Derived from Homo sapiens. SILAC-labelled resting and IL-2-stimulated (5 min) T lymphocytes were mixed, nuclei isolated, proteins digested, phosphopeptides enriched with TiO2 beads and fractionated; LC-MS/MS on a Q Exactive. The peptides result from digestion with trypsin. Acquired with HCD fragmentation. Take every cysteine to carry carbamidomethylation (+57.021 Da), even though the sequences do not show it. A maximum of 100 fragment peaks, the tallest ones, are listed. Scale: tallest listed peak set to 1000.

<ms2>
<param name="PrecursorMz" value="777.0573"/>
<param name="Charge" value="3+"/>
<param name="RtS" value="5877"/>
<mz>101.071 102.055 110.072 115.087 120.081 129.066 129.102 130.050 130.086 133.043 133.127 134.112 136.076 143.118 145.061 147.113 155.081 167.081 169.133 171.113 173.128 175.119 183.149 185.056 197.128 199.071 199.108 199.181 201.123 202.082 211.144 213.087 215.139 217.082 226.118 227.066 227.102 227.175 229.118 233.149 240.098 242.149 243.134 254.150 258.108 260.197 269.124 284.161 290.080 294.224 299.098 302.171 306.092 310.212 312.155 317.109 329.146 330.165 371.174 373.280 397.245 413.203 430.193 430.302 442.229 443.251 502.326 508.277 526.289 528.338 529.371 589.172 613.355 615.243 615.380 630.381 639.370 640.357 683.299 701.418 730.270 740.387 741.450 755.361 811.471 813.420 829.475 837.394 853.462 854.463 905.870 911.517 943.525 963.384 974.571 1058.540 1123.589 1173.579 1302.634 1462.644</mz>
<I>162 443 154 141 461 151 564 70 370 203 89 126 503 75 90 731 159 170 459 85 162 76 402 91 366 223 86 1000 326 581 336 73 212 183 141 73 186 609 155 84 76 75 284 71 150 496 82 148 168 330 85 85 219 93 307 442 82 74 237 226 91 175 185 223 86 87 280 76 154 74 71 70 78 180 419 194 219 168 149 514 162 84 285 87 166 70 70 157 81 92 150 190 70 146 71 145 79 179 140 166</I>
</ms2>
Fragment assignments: y1 (147.113); y2 (260.197); y3 (373.280); y4 (502.326); y5 (630.381); y6 (701.418); y7 (829.475); y8 (943.525); y9 (1058.540); y10 (1173.579); y11 (1302.634); y12 (1462.644); b2 (227.175); b4 (443.251); y1-H2O (129.102); y1-NH3 (130.086); y5-NH3 (613.355); y7-H2O (811.471); b6-H2O (639.370); a2 (199.181); internal SLT-H2O (284.161); internal SLT (302.171); internal LES-H2O (312.155); internal AQE (329.146); internal LES (330.165); internal PLC (371.174); internal AQEI (442.229); internal PLCED (615.243); internal PLCEDD (730.270); imm Q (101.071); imm E (102.055); imm C(cam) (133.043)
Likeliest peptide: LLESLTPLCEDDNQAQEIIK, 99%
Matched intensity: 42%
Bonds covered: 14 of 19
Protein match: Inositol 1,4,5-triphosphate receptor associated 2 (IRAG2, Q12912)
Stretches of unproven order: E3-S4, L5-L8